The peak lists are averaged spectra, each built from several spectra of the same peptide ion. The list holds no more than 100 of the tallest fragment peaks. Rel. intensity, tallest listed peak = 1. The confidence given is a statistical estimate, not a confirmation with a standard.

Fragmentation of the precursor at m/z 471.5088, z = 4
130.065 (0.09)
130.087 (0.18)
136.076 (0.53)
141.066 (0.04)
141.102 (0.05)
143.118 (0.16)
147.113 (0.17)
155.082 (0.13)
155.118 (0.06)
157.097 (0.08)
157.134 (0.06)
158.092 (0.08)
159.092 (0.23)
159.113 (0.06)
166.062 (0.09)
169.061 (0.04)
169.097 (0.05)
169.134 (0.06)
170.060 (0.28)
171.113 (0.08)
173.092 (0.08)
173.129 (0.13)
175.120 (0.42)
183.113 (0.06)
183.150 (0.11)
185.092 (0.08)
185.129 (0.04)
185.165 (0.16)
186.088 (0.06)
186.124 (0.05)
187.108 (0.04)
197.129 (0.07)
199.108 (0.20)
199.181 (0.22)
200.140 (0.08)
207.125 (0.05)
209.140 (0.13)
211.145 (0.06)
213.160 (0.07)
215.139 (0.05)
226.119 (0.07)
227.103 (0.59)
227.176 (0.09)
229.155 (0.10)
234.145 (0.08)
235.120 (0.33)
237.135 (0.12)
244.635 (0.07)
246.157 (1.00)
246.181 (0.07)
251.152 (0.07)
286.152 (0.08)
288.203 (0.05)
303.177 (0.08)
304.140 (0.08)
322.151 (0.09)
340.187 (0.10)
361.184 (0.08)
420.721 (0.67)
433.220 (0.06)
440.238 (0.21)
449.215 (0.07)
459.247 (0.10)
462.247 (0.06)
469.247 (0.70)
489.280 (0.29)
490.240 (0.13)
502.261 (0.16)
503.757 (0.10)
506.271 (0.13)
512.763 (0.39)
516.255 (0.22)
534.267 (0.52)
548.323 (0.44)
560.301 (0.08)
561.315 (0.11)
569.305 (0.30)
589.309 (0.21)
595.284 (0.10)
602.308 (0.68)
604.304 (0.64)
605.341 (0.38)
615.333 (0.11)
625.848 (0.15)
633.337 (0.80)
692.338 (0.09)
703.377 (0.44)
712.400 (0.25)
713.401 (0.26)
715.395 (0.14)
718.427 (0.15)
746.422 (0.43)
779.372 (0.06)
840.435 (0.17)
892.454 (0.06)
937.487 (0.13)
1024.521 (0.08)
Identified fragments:
- int. SP-CO, 157.10
- y1-NH3, 158.09
- y1, 175.12
- int. SP, 185.09
- int. VL-CO, 185.17
- int. LI-CO, 199.18
- int. PH-CO, 207.13
- int. HV-CO, 209.14
- int. VL, 213.16
- int. LI, 227.18
- int. PH, 235.12
- int. HV, 237.14
- y2, 246.16
- b2, 286.15
- int. SPH-H2O, 304.14
- int. SPH, 322.15
- y3, 361.18
- y7++, 420.72
- b3, 433.22
- int. PHVN[Deamidated], 449.22
- y8++, 469.25
- y4, 489.28
- y9-H2O++, 503.76
- a4, 506.27
- y9++, 512.76
- b4-H2O, 516.26
- b4, 534.27
- y10-H2O++, 560.30
- y10++, 569.31
- y5, 604.30
- a5, 605.34
- y11++, 625.85
- b5, 633.34
- int. PHVN[Deamidated]KD, 692.34
- y6, 703.38
- a6, 718.43
- b6, 746.42
- y7, 840.44
- y8, 937.49
- y9, 1024.52
Suggested sequence: ERFTVLISPHVN[Deamidated]KDAR
ID confidence: 99%
PTMs: deamidation on N12; Bond coverage: 14 of 15; From protein: Small ribosomal subunit protein uS10 (rpsJ, P0A7R5); Location: 47-62; Organism: Escherichia coli; Stretches of unproven order: E1-R2

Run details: The analysed material came from Escherichia coli. MS2 fragmentation method: HCD.